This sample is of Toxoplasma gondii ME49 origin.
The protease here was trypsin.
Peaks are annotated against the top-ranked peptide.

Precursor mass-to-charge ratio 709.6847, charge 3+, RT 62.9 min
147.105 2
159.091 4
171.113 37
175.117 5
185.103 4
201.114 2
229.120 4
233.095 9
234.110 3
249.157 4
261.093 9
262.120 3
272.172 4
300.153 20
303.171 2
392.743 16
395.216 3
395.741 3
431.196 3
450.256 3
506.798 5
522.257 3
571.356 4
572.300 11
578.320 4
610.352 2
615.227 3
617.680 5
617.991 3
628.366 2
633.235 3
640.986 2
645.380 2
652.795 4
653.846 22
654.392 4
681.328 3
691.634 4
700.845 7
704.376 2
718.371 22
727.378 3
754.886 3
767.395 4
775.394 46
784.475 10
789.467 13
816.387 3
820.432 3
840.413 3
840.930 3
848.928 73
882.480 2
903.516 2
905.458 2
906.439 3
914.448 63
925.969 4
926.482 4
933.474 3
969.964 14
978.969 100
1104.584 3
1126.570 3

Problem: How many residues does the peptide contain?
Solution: A total of 18 residues.

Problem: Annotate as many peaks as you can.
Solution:
  175.117 y1
  571.356 y5
  784.475 y7
  392.743 y7²⁺
  450.256 y8²⁺
  506.798 y9²⁺
  653.846 y11²⁺
  718.371 y12²⁺
  775.394 y13²⁺
  848.928 y14²⁺
  914.448 y15²⁺
  978.969 y16²⁺
  171.113 b2
  300.153 b3
  431.196 b4
  882.480 y8-NH3
  840.413 y14-NH3²⁺
  969.964 y16-H2O²⁺
  229.120 internal VE
  233.095 internal EM-CO
  261.093 internal EM
  262.120 internal FN

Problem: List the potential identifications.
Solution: AVEMFNEYMLDGRPISVR (confidence 0.99)

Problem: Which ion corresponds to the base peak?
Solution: The identity of the m/z 978.969 peak is y16²⁺: the last 16 residues (EMFNEYMLDGRPISVR), charge 2+.

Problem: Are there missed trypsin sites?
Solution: There are none.